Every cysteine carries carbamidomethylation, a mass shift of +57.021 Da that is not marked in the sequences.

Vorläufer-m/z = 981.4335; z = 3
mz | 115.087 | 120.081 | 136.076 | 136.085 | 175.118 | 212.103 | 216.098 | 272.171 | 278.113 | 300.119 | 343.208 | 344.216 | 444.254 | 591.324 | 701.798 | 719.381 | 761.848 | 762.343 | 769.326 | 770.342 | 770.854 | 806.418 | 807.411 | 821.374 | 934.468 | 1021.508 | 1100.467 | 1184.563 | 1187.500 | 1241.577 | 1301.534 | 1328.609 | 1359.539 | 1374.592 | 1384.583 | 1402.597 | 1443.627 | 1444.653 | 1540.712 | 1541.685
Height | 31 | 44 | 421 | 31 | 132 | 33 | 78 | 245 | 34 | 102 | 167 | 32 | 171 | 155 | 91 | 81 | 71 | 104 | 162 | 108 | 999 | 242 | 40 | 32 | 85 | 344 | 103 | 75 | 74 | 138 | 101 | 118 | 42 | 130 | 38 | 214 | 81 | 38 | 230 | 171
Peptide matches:
  GGYDGYRPSFSNTPN[+0.9840]SGYSQSQFTAPR [0.98]
Elemental formula: C128H180N36O45; Calculated monoisotopic mass: 2941.2903 Da; Matched intensity: 91%; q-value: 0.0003
Ion assignments: 120.081 = immonium F, 136.076 = immonium Y, 175.118 = y(1), 216.098 = int NT, 272.171 = y(2), 278.113 = b(3), 300.119 = int PN[+0.9840]S, 343.208 = y(3), 444.254 = y(4), 591.324 = y(5), 701.798 = b(13)²⁺, 719.381 = y(6), 761.848 = y(14)-H2O²⁺, 762.343 = y(14)-NH3²⁺, 769.326 = b(7), 770.854 = y(14)²⁺, 806.418 = y(7), 821.374 = y(15)²⁺, 934.468 = y(8), 1021.508 = y(9), 1100.467 = b(10), 1184.563 = y(10), 1187.500 = b(11), 1241.577 = y(11), 1301.534 = b(12), 1328.609 = y(12), 1374.592 = a(13), 1384.583 = b(26)²⁺, 1402.597 = b(13), 1443.627 = y(13), 1540.712 = y(14)

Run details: The sample was prepared from Mus musculus. Protein digestion was performed with trypsin. Instrument: Q Exactive HF.